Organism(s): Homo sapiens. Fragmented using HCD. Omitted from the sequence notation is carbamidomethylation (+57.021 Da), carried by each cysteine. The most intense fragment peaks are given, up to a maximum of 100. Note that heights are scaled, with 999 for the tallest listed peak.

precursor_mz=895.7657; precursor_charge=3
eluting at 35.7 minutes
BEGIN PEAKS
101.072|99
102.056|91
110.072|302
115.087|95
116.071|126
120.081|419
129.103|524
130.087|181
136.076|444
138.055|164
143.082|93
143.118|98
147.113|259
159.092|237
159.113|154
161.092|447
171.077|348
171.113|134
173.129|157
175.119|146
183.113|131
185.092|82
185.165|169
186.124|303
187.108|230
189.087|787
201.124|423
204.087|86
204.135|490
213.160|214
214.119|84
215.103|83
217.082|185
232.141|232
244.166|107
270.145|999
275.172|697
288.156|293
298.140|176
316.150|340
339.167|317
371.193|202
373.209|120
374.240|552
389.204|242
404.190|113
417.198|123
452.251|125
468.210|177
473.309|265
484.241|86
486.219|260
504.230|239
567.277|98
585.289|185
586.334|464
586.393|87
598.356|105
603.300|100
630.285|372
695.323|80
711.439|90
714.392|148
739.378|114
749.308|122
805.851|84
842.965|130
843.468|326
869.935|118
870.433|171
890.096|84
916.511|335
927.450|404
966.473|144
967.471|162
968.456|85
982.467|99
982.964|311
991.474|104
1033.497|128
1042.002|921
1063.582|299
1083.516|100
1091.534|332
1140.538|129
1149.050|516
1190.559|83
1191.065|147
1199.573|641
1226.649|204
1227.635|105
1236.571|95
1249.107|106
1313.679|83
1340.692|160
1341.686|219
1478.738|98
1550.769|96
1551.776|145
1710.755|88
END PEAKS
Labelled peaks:
mz,ion
147.113,y(1) +K
204.135,y(2) +G
275.172,y(3) +A
374.240,y(4) +V
473.309,y(5) +V
586.393,y(6) +I
916.511,y(10)
1063.582,y(11) +F
1226.649,y(12) +Y
1340.692,y(13) +N
739.378,y(14)²⁺ +H
869.935,y(16)²⁺ +NF
927.450,y(17)²⁺ +N(deam)
991.474,y(18)²⁺ +Q
1042.002,y(19)²⁺ +T
1091.534,y(20)²⁺ +V
1149.050,y(21)²⁺ +D
1199.573,y(22)²⁺ +T
1249.107,y(23)²⁺ +V
189.087,b(2) +TS
288.156,b(3) +V
389.204,b(4) +T
504.230,b(5) +D
603.300,b(6) +V
129.103,y(1)-H2O
130.087,y(1)-NH3
186.124,y(2)-H2O
187.108,y(2)-NH3
982.467,y(18)-H2O²⁺
982.964,y(18)-NH3²⁺
1033.497,y(19)-NH3²⁺
1140.538,y(21)-NH3²⁺
1190.559,y(22)-H2O²⁺
1191.065,y(22)-NH3²⁺
171.077,b(2)-H2O
270.145,b(3)-H2O
371.193,b(4)-H2O
486.219,b(5)-H2O
585.289,b(6)-H2O
161.092,a(2)
890.096,precursor-NH3³⁺
143.118,int. VA-CO
171.113,int. VA
173.129,int. VT-CO
183.113,int. VT-H2O
185.165,int. IV-CO
201.124,int. VT
213.160,int. IV
215.103,int. DV
217.082,int. TD
298.140,int. VTD-H2O
316.150,int. VTD
417.198,int. TDVT
101.072,imm. Q
102.056,imm. E
110.072,imm. H
120.081,imm. F
136.076,imm. Y
870.433,y(16)²⁺ isotope
1341.686,y(13) isotope
Proposed peptide: TSVTDVTQN(deam)NFHNYFGGSEIVVAGK
Estimated probability: 60%
Alternatives: TSVTDVTQNN(deam)FHNYFGGSEIVVAGK - 30%; TSVTDVTQNNFHN(deam)YFGGSEIVVAGK - 5%
Measured neutral mass: 2684.275 Da